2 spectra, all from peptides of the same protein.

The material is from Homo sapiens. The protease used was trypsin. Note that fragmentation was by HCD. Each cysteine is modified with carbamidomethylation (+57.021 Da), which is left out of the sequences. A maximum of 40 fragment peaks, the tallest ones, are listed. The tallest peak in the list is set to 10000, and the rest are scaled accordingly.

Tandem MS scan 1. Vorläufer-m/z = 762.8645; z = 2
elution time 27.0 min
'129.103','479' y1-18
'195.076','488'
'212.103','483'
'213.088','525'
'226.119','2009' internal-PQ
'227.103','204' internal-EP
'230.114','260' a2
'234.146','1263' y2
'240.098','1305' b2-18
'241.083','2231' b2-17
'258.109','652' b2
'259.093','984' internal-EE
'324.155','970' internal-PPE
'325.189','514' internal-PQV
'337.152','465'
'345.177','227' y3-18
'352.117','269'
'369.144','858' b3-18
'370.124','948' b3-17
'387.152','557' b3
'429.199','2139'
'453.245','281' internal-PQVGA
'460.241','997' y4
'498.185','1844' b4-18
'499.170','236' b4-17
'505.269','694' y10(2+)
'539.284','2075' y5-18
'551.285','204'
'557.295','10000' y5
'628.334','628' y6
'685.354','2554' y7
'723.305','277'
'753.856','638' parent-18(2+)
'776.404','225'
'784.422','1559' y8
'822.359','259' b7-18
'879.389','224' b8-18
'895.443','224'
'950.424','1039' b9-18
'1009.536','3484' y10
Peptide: QEEEPQVGAPPESK (0.99)

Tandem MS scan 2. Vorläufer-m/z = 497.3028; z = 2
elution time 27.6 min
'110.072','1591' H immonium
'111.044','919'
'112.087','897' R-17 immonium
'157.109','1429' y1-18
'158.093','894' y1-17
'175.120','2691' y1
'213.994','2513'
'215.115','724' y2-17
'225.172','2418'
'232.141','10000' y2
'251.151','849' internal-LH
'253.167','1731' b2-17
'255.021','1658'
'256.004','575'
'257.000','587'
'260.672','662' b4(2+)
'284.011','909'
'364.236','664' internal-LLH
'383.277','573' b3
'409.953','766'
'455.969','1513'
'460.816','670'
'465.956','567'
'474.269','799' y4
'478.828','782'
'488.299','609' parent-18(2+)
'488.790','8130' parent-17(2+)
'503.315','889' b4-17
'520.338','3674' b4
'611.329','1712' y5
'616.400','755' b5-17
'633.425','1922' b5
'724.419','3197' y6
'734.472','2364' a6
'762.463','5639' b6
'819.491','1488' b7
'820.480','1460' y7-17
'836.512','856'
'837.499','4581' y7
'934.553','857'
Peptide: RLLHLEGR (0.99)

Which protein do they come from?
Zinc finger protein 398 (ZNF398, Q8TD17).

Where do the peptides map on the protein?
RLLHLEGR (63-70), QEEEPQVGAPPESK (235-248).

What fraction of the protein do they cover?
The peptides cover 22 of the 642 residues, i.e. 3%.